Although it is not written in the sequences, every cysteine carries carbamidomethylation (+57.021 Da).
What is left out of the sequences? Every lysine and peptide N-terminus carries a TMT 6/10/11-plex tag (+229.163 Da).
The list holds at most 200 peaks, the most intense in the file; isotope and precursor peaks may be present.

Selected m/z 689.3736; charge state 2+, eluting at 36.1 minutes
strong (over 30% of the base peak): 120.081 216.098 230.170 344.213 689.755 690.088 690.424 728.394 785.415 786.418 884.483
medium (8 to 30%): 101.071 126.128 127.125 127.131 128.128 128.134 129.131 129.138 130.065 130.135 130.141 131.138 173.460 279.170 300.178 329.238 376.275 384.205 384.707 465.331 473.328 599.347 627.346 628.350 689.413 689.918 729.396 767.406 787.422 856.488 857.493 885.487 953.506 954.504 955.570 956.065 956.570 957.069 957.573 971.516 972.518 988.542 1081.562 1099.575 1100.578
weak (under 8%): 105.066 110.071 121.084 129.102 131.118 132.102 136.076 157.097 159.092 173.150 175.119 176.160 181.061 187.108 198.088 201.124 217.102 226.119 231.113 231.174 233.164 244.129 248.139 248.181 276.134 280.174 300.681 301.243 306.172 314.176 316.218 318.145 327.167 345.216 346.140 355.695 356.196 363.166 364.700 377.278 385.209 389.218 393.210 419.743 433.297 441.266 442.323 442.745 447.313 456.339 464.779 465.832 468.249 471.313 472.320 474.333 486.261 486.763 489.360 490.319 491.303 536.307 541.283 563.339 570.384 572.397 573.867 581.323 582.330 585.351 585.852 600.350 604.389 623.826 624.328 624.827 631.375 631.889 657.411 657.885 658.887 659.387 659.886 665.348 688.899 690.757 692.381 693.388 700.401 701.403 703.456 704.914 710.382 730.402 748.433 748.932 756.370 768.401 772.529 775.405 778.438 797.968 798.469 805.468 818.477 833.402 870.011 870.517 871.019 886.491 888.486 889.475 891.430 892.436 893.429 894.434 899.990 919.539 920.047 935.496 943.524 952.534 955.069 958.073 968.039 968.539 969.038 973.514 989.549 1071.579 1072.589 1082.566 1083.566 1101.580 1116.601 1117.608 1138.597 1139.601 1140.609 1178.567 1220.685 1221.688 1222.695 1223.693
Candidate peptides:
1. NPWTGVSQFL, near certain
PTMs: only the fixed ones; Calculated mass: 1376.7291 Da; Explained intensity: 55%; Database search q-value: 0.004; Residues the ladder does not order: none
Peaks accounted for: imm(Q) = 101.071 | imm(F) = 120.081 | imm(F)+i = 121.084 | reporter ion = 126.128 | reporter ion = 127.125 | reporter ion = 127.131 | reporter ion = 128.128 | reporter ion = 128.134 | int. GV-CO = 129.102 | reporter ion = 129.131 | reporter ion = 129.138 | reporter ion = 130.135 | reporter ion = 130.141 | reporter ion = 131.138 | y1 = 132.102 | int. GV = 157.097 | imm(W) = 159.092 | int. VS = 187.108 | int. SQ-H2O = 198.088 | int. SQ = 216.098 | int. SQ+i = 217.102 | int. GVS-H2O = 226.119 | tag ion = 230.170 | tag ion+i = 231.174 | int. GVS = 244.129 | int. QF-CO = 248.139 | int. QF = 276.134 | y2 = 279.170 | y2+i = 280.174 | a1 = 316.218 | b1 = 344.213 | b1+i = 345.216 | int. SQF = 363.166 | y3-H2O = 389.218 | b2 = 441.266 | a3 = 599.347 | a3+i = 600.350 | b3 = 627.346 | b3+i = 628.350 | a4 = 700.401 | a4+i = 701.403 | b4-H2O = 710.382 | b4 = 728.394 | b4+i = 729.396 | b4+2i = 730.402 | b5-H2O = 767.406 | b5 = 785.415 | b5+i = 786.418 | b5+2i = 787.422 | a6 = 856.488 | a6+i = 857.493 | b6 = 884.483 | b6+i = 885.487 | b6+2i = 886.491 | a7 = 943.524 | b7-H2O = 953.506 | b7-H2O+i = 954.504 | b7 = 971.516 | b7+i = 972.518 | b7+2i = 973.514 | a8 = 1071.579 | a8+i = 1072.589 | b8-H2O = 1081.562 | b8-H2O+i = 1082.566 | b8-H2O+2i = 1083.566 | b8 = 1099.575 | b8+i = 1100.578 | b8+2i = 1101.580

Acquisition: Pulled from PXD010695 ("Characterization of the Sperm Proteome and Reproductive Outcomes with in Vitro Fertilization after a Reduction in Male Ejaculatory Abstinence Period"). The sample was obtained from Homo sapiens. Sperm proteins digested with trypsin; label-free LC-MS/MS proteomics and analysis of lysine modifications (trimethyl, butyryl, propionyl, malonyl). Sample details: material: sperm from semen; clinical group: normal. The digesting enzyme was trypsin. Instrument: Orbitrap Fusion; fragmentation: HCD.